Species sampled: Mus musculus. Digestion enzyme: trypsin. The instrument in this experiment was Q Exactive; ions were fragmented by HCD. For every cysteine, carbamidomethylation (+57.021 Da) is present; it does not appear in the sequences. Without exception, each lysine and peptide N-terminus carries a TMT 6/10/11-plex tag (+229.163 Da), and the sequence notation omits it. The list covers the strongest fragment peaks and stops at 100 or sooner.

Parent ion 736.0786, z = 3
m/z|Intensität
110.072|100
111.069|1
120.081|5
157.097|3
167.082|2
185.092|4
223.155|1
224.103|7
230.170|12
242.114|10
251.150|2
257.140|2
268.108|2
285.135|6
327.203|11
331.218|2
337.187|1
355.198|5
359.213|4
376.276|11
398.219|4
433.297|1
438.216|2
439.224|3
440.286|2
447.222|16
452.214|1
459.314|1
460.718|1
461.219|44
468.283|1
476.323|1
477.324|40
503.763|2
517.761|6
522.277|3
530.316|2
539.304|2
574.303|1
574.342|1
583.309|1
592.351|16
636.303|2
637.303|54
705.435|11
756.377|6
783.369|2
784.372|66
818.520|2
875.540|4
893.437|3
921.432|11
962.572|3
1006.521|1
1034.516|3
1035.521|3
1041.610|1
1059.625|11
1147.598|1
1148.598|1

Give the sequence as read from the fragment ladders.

For the precursor at m/z 736.0786 in charge state 3+, the neutral mass is 2205.214 Da.

y-ion series, C-terminus onward, starting at 19.018 (water plus a proton):
y1 376.276: +357.258 = K(+229.16)
y2 477.324: +101.048 = T
y3 592.351: +115.027 = a gap consistent with D
y4 705.435: +113.084 = L/I
y5 818.520: +113.085 = L/I
y6 875.540: +57.020 = G
y7 962.572: +87.032 = S
y8 1059.625: +97.053 = P
Delta mass, final y ion to intact peptide (MH+): 1146.60 = residues left unassigned

Stepping through the b ions from the N-terminus, beginning from a proton (1.007):
b1 359.213: +358.206 = E with the terminal +229.16
b2 522.277: +163.064 = Y
b3 637.303: +115.026 = D
b4 784.372: +147.069 = F
b5 921.432: +137.060 = H
b6 1034.516: +113.084 = L/I
b7 1147.598: +113.082 = L/I

Result: EYDFHLLPSGLL(115.027 Da)TK, incomplete where a mass is shown. L stands for leucine or isoleucine, which have the same mass.

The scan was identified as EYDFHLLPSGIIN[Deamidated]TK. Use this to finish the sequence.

115.027 = N[Deamidated] (calculated 115.027)
Whole peptide: calculated 2205.209 Da, measured 2205.214.

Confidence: firm
Explained peaks:
* 110.072 = Imm-H
* 120.081 = Imm-F
* 157.097 = PS-CO internal
* 167.082 = PS-H2O internal
* 185.092 = PS internal
* 223.155 = HL-CO internal
* 224.103 = PSG-H2O internal
* 230.170 = cleaved tag
* 242.114 = PSG internal
* 251.150 = HL internal
* 257.140 = FH-CO internal
* 285.135 = FH internal
* 331.218 = a_1+
* 355.198 = LPSG internal
* 359.213 = b_1+
* 376.276 = y_1+
* 398.219 = FHL internal
* 452.214 = b_5-H2O++
* 459.314 = y_2-H2O+
* 461.219 = b_5++
* 468.283 = PSGII internal
* 477.324 = y_2+
* 517.761 = b_6++
* 522.277 = b_2+
* 530.316 = y_8++
* 574.303 = b_7++
* 574.342 = y_3-H2O+
* 583.309 = PSGIIN[Deamidated] internal
* 592.351 = y_3+
* 637.303 = b_3+
* 705.435 = y_4+
* 756.377 = a_4+
* 784.372 = b_4+
* 818.520 = y_5+
* 875.540 = y_6+
* 893.437 = a_5+
* 921.432 = b_5+
* 962.572 = y_7+
* 1006.521 = a_6+
* 1034.516 = b_6+
* 1035.521 = b_6+ iso1
* 1041.610 = y_8-H2O+
* 1059.625 = y_8+
* 1147.598 = b_7+
* 1148.598 = b_7+ iso1